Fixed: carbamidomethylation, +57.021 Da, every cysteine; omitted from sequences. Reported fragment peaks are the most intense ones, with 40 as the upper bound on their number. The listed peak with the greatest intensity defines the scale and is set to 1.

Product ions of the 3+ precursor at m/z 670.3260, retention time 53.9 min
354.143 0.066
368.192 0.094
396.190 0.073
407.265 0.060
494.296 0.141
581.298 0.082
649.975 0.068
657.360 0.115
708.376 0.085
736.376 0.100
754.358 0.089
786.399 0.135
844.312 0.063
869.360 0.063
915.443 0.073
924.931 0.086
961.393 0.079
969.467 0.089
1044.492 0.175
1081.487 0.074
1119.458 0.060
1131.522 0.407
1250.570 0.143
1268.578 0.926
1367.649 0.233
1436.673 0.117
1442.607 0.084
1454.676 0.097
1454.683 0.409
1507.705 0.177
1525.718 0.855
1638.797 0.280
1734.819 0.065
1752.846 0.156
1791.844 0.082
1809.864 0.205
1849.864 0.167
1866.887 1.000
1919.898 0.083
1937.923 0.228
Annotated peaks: 407.265 = y3, 494.296 = y4, 657.360 = y5, 786.399 = y6, 915.443 = y7, 1044.492 = y8, 1131.522 = y9, 1268.578 = y10, 1367.649 = y11, 1454.683 = y12, 1525.718 = y13, 1638.797 = y14, 1752.846 = y15, 1809.864 = y16, 1866.887 = y17, 1937.923 = y18, 969.467 = y18²⁺, 1250.570 = y10-H2O, 1436.673 = y12-H2O, 1507.705 = y13-H2O, 754.358 = y13-H2O²⁺, 1734.819 = y15-H2O, 1791.844 = y16-H2O, 1849.864 = y17-NH3, 1919.898 = y18-H2O, 354.143 = b5-NH3
Candidate peptides:
1) AAGGNLASVHSEEEYSFLK: almost certain, 99%
PTMs: none; Calculated mass: 2007.9538 Da; Intensity explained: 85%; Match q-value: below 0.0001; Precursor neutral mass: 2007.956 Da; Stretches of unproven order: F17-K19

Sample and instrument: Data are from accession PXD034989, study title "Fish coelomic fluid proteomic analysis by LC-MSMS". Peptides were generated by digestion with trypsin. The instrument in this experiment was timsTOF Pro.